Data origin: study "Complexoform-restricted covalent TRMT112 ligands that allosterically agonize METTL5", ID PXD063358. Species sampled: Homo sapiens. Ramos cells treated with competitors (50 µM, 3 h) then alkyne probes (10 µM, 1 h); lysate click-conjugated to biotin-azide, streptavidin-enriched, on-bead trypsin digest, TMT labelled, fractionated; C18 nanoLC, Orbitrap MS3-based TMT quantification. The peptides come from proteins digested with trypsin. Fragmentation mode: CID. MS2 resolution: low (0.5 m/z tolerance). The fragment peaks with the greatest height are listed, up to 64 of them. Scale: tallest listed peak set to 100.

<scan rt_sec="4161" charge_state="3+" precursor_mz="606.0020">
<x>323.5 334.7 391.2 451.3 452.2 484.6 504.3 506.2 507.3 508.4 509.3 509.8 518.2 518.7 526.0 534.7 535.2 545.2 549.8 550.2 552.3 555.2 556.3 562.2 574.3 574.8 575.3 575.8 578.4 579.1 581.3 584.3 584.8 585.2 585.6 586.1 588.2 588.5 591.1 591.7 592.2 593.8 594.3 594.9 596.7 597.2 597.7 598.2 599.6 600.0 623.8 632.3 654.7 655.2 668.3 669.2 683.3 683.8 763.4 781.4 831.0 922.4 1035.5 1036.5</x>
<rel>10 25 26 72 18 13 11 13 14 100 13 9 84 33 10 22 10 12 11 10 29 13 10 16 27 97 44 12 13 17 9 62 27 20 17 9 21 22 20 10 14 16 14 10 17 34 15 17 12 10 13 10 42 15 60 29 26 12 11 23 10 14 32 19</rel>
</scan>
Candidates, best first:
1. (tmtpro)-GIETC(cam)GILC(cam)GK(tmtpro) (0.99)
Calculated mass: 1814.9880 Da
Share of listed intensity explained: 47%
Bond coverage: 5 of 10
Source protein: AMSH-like protease (STAMBPL1, Q96FJ0)
Organism: Homo sapiens
Neutral mass: 1814.984 Da
Stretches of unproven order: G1-G6
Fragment matches: {"y3^2": 334.7, "y4^2": 391.2, "y1": 451.3, "y1+i": 452.2, "y2": 508.4, "y2+i": 509.3, "b7^2": 518.2, "b8^2": 574.8, "p-H2O^3": 600.0, "b9^2": 654.7, "y3": 668.3, "y3+i": 669.2, "b10^2": 683.3, "y4-H2O": 763.4, "y4": 781.4, "b6": 922.4, "b7": 1035.5, "b7+i": 1036.5}